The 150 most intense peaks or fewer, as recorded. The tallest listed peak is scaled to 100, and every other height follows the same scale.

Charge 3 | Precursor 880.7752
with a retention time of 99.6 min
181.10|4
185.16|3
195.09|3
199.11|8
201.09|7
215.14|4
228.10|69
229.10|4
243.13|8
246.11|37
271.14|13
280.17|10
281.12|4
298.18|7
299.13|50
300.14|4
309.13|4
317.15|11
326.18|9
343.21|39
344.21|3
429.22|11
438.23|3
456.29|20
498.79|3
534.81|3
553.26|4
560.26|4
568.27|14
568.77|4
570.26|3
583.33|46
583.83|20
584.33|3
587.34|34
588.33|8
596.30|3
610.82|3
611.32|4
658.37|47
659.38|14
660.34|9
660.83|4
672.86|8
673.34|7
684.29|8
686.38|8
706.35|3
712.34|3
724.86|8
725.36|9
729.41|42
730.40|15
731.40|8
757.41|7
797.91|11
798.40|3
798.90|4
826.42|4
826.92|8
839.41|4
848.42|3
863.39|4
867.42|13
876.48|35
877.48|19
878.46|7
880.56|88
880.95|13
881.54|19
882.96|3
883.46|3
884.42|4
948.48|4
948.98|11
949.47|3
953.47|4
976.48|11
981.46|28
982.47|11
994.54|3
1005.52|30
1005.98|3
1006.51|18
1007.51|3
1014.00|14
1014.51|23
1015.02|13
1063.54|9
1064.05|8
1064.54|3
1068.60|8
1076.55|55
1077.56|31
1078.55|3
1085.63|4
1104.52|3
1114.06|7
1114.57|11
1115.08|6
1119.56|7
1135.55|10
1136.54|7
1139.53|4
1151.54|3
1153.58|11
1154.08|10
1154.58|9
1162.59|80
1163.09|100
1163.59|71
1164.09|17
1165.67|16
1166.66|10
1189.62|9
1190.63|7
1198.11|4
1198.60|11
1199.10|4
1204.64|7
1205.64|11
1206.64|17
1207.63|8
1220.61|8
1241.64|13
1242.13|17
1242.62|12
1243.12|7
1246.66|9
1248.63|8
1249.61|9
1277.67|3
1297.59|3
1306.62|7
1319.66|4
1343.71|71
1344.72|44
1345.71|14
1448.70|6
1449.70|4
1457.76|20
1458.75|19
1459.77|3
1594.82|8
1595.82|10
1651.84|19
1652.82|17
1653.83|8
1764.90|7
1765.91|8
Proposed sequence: SASAPTVMMIGHNPGIAEFAAMLPAR (confidence 0.99)
Elemental formula: C115H186N32O33S3
Monoisotopic mass: 2639.3022 Da
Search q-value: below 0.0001
Protein's organism: Paracoccus denitrificans
Stretches of unproven order: S1-S3, G15-I16, P24-R26
Fragment ions:
343.21 → y3+
456.29 → y4+
587.34 → y5+
658.37 → y6+
729.41 → y7+
876.48 → y8+
1005.52 → y9+
1076.55 → y10+
1246.66 → y12+
1343.71 → y13+
1457.76 → y14+
1594.82 → y15+
797.91 → y15++
1651.84 → y16+
826.42 → y16++
882.96 → y17++
948.48 → y18++
1014.00 → y19++
1063.54 → y20++
1114.06 → y21++
1162.59 → y22++
1198.11 → y23++
246.11 → b3+
317.15 → b4+
1297.59 → b13+
326.18 → y3-NH3+
1153.58 → y22-H2O++
228.10 → b3-H2O+
299.13 → b4-H2O+
596.30 → b7-H2O+
181.10 → int PT-H2O
195.09 → int GH
199.11 → int PT
201.09 → int AE
280.17 → int PTV-H2O
298.18 → int PTV
309.13 → int GHN
429.22 → int PTVM
560.26 → int PTVMM
673.34 → int PTVMMI
229.10 → b3-H2O+ M+1
300.14 → b4-H2O+ M+1
344.21 → y3+ M+1
659.38 → y6+ M+1
730.40 → y7+ M+1
877.48 → y8+ M+1
883.46 → y17++ M+1
1006.51 → y9+ M+1
1007.51 → y9+ M+2
1014.51 → y19++ M+1
1064.05 → y20++ M+1
1077.56 → y10+ M+1
1078.55 → y10+ M+2
1114.57 → y21++ M+1
1115.08 → y21++ M+2
1154.08 → y22-H2O++ M+1
1154.58 → y22-H2O++ M+2
1163.09 → y22++ M+1
1163.59 → y22++ M+2
1164.09 → y22++ M+3
1344.72 → y13+ M+1
1345.71 → y13+ M+2
1458.75 → y14+ M+1
1459.77 → y14+ M+2
1595.82 → y15+ M+1

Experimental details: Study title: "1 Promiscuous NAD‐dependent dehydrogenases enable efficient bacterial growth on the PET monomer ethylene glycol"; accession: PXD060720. Species sampled: Paracoccus denitrificans SD1. Sample details: material: cells. Digest: trypsin. Note that the data were acquired on Orbitrap Exploris 480 with HCD fragmentation.